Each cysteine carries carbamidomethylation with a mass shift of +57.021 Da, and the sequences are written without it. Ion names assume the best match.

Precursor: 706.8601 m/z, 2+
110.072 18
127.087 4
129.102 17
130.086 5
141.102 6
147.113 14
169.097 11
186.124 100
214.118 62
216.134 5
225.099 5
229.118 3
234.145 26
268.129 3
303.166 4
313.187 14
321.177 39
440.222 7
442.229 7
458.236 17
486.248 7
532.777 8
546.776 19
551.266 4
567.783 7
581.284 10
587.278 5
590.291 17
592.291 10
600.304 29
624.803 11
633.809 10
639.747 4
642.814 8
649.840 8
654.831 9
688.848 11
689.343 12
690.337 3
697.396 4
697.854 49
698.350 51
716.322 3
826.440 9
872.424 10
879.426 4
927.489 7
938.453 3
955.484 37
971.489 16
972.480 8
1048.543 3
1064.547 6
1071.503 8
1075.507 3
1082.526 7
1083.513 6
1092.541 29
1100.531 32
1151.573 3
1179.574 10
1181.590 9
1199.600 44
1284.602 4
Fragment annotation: y1 = 147.113; y2 = 234.145; y3 = 321.177; y4 = 458.236; y5 = 587.278; y6 = 716.322; y7 = 872.424; y8 = 971.489; y8++ = 486.248; y9 = 1100.531; y10 = 1199.600; y10++ = 600.304; y11++ = 649.840; b2 = 214.118; b3 = 313.187; b4 = 442.229; b6 = 697.396; b7 = 826.440; b8 = 955.484; b9 = 1092.541; b9++ = 546.776; b10 = 1179.574; b10++ = 590.291; b11++ = 633.809; y1-H2O = 129.102; y1-NH3 = 130.086; y2-H2O = 216.134; y3-H2O = 303.166; y4-H2O = 440.222; y9-H2O = 1082.526; y9-NH3 = 1083.513; y10-H2O = 1181.590; b8-NH3 = 938.453; b9-NH3 = 1075.507; b10-H2O++ = 581.284; b11-H2O++ = 624.803; a2 = 186.124; a8 = 927.489; a9 = 1064.547; a10 = 1151.573; prec-H2O++ = 697.854; prec-NH3++ = 698.350; internal HS = 225.099; internal VE = 229.118; imm(H) = 110.072
Candidates, best first:
1) NVVEVREEHSSK (high)
Modifications: none
Molecular formula: C58H97N19O22
Theoretical neutral mass: 1411.7056 Da
Precursor error: +0.1 ppm
Bond coverage: 11 of 11
Protein match: Semenogelin-1 (SEMG1, P04279)
Species: Homo sapiens
Precursor neutral mass: 1411.706 Da
Stretches of unproven order: none

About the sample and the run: Sampled organism(s): Homo sapiens. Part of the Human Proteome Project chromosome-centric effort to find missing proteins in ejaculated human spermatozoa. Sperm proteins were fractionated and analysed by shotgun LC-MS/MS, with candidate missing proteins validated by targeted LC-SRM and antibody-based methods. Fragmentation by HCD.